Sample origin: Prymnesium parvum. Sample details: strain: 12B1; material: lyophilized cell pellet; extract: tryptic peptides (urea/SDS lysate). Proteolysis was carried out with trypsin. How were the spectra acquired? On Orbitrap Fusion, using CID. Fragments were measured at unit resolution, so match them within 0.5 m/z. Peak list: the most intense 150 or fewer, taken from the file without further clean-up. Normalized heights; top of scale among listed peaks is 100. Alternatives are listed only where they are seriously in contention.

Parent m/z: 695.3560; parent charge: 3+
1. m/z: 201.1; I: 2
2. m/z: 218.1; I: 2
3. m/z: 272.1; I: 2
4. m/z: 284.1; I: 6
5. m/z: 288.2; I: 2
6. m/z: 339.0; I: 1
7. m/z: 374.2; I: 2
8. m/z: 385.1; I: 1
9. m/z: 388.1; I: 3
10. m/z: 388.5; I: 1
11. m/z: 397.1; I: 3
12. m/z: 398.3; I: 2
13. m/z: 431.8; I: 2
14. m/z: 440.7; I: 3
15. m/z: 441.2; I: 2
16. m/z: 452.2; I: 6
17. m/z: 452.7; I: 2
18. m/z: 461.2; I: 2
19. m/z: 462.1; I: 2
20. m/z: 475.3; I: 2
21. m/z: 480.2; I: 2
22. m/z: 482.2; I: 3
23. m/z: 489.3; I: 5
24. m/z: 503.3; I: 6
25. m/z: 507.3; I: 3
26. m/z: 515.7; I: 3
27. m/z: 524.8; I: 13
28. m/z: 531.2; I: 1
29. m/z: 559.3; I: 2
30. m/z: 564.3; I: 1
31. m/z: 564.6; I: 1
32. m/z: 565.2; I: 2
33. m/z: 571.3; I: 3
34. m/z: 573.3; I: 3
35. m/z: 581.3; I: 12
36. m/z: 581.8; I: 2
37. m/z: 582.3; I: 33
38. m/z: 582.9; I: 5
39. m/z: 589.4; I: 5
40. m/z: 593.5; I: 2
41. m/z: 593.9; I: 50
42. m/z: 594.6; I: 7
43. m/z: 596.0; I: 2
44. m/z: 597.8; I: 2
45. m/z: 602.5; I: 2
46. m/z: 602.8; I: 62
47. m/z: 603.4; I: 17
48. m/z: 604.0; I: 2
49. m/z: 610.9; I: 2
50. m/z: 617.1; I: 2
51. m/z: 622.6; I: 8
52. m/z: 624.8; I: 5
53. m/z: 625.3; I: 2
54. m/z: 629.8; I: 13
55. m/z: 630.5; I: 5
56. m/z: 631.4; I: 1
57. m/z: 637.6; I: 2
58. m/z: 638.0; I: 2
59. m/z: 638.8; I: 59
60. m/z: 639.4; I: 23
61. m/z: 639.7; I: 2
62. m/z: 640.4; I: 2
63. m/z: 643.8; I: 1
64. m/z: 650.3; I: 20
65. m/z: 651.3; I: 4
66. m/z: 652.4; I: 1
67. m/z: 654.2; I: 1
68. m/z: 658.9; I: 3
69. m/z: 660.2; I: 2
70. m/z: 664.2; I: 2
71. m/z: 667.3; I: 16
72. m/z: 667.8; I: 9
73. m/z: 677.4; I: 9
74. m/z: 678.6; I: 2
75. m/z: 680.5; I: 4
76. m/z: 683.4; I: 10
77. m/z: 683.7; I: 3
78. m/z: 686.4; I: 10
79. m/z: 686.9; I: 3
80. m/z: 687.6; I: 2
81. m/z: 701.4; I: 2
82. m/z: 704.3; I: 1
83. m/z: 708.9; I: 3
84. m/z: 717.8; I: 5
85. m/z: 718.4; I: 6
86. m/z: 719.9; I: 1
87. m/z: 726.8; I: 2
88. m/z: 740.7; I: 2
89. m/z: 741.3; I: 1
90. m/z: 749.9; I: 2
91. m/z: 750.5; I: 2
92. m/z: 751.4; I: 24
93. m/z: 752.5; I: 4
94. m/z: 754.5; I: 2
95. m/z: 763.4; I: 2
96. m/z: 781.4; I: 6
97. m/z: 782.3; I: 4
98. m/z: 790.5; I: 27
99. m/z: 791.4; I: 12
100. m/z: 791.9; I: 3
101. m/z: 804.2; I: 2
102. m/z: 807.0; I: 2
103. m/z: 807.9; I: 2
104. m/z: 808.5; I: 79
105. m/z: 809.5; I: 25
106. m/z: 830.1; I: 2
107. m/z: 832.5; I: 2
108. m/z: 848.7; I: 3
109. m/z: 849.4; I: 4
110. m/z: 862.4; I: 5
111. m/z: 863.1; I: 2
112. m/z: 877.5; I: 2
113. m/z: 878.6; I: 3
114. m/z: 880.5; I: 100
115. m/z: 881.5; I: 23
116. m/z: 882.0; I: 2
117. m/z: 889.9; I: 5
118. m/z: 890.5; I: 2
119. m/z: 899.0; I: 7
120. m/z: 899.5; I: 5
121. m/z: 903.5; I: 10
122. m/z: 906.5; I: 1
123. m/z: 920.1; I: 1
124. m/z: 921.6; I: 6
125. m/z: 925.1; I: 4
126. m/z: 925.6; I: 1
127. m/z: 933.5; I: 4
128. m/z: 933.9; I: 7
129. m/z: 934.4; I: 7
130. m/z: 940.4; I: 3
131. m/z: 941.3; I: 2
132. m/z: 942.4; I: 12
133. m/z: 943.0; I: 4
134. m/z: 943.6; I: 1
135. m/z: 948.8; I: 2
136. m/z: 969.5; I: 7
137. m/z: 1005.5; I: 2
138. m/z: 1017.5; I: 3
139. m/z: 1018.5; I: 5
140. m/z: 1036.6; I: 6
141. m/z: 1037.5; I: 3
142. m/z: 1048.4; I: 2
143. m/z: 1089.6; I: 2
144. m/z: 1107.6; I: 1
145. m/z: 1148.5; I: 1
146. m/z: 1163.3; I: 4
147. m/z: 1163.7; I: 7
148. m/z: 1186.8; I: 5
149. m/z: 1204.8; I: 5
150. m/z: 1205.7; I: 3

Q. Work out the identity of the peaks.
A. y2+ = 218.1, y5+ = 503.3, y6+ = 650.3, y7+ = 751.4, y8+ = 808.5, y9+ = 921.6, y10+ = 1036.6, y12+ = 1204.8, y12++ = 602.8, y19++ = 942.4, b8+ = 781.4, b9+ = 880.5, b11++ = 524.8, b12+ = 1163.7, b12++ = 582.3, b13++ = 638.8, b14++ = 667.3, y8-H2O+ = 790.5, y9-H2O+ = 903.5, b13-H2O++ = 629.8, a6+ = 581.3, y12-H2O++ or y18-H2O+++ = 593.9, y6+ isotope = 651.3, y7+ isotope = 752.5, b8+ isotope = 782.3, y8+ isotope = 809.5, b9+ isotope = 881.5, y10+ isotope = 1037.5, y12+ isotope = 1205.7

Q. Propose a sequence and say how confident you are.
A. SLSPSHTAVPADIGTFDGIAK (0.99)

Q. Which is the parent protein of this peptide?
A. Uncharacterized protein (AB1Y20_022142, A0AB34JFH2), residues 114 to 134.